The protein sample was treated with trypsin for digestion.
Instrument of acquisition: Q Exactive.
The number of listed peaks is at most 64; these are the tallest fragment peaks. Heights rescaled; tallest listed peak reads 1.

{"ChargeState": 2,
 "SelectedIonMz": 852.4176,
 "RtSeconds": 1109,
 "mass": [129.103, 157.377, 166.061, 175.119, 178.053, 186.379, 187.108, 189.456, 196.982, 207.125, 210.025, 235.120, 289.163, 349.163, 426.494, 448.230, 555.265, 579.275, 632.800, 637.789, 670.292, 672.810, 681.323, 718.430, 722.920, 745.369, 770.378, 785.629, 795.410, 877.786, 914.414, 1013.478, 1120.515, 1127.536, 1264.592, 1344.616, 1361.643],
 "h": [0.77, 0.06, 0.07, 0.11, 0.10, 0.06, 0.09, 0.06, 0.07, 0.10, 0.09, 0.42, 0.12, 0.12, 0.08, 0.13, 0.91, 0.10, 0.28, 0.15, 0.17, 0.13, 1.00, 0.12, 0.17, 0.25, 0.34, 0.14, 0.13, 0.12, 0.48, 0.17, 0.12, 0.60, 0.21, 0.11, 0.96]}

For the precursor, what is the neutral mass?
Take the m/z, subtract 1.00728, multiply what remains by 2, and you get 1702.821 Da.

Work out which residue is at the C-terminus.
Arginine, written R.

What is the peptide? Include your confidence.
DVKPHNVMIDHENR
Posterior probability: 99%

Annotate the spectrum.
175.119 is y1, 187.108 is a2, 207.125 is internal PH-CO, 235.120 is internal PH, 289.163 is y2, 349.163 is internal PHN, 448.230 is internal PHNV, 555.265 is y4, 579.275 is internal PHNVM, 632.800 is y10(2+), 670.292 is y5, 672.810 is y11-NH3(2+), 681.323 is y11(2+), 745.369 is y12(2+), 914.414 is y7, 1013.478 is y8, 1127.536 is y9, 1264.592 is y10, 1344.616 is y11-NH3, 1361.643 is y11

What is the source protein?
Casein kinase II subunit alpha (FUG_LOCUS541953, A0A4E9EKC2, Gibberella zeae), residues 149 to 162; it is shared, with other genes numbering 1.

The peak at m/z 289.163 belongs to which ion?
m/z 289.163 represents y2, namely the last 2 residues (NR), charge 1+.